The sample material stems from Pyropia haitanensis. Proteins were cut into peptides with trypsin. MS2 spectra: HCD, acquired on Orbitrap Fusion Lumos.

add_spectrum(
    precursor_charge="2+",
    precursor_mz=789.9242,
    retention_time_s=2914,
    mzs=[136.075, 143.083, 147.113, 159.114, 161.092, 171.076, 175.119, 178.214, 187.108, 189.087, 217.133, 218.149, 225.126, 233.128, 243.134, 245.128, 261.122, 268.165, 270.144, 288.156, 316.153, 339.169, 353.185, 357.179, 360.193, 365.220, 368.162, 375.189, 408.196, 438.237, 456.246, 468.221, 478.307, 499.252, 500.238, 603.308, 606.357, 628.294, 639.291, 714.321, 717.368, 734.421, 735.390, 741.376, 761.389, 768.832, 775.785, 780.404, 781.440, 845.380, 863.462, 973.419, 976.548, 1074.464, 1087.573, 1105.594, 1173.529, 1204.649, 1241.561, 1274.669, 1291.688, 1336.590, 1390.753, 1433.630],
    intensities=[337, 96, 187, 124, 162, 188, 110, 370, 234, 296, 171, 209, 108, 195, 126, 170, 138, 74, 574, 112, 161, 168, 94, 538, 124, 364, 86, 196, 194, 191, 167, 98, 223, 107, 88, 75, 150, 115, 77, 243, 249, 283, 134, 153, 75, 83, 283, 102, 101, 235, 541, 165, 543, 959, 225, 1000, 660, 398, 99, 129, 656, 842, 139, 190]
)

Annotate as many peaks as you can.
147.113 y1, 218.149 y2, 365.220 y3, 478.307 y4, 606.357 y5, 734.421 y6, 863.462 y7, 976.548 y8, 1105.594 y9, 1204.649 y10, 1291.688 y11, 1390.753 y12, 189.087 b2, 288.156 b3, 375.189 b4, 603.308 b6, 1087.573 y9-H2O, 1274.669 y11-NH3, 171.076 b2-H2O, 270.144 b3-H2O, 357.179 b4-H2O, 456.246 b5-H2O, 161.092 a2, 159.114 internal VS-CO, 187.108 internal VS, 225.126 internal EL-H2O, 243.134 internal EL, 316.153 internal SVE, 499.252 internal LEQQ, 500.238 internal ELEQ

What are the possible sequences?
STVSVELEQQLFAK
Confidence: secure, 99%

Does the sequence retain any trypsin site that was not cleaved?
Count: 0.

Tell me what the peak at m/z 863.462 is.
m/z 863.462 is labelled y7, which refers to the last 7 residues (EQQLFAK), charge 1+.

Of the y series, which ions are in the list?
y1, y2, y3, y4, y5, y6, y7, y8, y9, y10, y11 and y12.

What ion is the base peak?
m/z 1105.594 is identified as y9, representing the last 9 residues (ELEQQLFAK), charge 1+.